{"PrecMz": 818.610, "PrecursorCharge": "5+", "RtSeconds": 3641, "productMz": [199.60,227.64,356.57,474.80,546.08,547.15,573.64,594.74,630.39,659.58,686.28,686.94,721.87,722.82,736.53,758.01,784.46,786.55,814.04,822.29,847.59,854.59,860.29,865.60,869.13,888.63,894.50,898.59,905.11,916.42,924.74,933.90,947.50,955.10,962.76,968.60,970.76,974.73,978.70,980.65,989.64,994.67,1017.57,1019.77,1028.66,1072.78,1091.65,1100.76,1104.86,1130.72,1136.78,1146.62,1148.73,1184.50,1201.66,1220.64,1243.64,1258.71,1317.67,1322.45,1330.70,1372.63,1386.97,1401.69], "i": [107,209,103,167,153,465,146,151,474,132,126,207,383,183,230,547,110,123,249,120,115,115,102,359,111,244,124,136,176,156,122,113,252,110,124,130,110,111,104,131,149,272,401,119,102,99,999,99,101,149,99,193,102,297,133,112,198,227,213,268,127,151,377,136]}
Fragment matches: 573.64 -> y5; 736.53 -> y6 +Y; 865.60 -> y7 +E; 994.67 -> y8 +E; 1091.65 -> y9 +P; 1220.64 -> y10 +E; 1317.67 -> y11 +P; 659.58 -> y11 2+; 594.74 -> b10 2+; 1258.71 -> b11 +A; 721.87 -> b13 2+ +IA; 814.04 -> b15 2+ +AL; 1148.73 -> b21 2+; 1184.50 -> b22 2+ +A; 1322.45 -> b24 2+ +FE; 1386.97 -> b25 2+ +E; 847.59 -> y7-H2O
Best match: KHISVHQDLEAIAALEPERASAFEEPEPEEYVAEVR
Assignment confidence: high, 90%
Modified residues: none
Molecular formula: C180H278N48O61
Monoisotopic mass: 4088.0127 Da
Explained intensity: 37%
From protein: Titin (TTN, A0ABM5EUM0)
Protein's organism: Pogona vitticeps
Neutral mass: 4088.014 Da

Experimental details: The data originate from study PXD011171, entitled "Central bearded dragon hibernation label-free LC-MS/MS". Species: Pogona vitticeps. Protease: trypsin. Instrument of acquisition: Orbitrap Fusion Lumos. Fragment masses are of low resolution, good to about 0.5 m/z.